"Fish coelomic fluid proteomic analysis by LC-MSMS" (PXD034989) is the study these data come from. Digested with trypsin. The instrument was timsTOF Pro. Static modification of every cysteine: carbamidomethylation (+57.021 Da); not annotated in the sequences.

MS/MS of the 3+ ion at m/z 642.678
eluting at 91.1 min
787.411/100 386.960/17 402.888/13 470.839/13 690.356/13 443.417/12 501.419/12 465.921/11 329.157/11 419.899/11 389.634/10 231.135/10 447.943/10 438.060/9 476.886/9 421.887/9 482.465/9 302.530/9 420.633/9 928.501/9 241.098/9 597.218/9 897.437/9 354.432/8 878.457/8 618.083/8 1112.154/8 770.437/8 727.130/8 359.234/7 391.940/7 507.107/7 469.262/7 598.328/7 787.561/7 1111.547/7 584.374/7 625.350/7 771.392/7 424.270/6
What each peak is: 359.23 is y3 +ALR, 690.36 is y6 +AME, 787.41 is y7 +P, 598.33 is b6, 1111.55 is y10-NH3
Possible sequences:
1. WALVAGSLNNLPAMEALR - 0.60
2. none of these - 0.40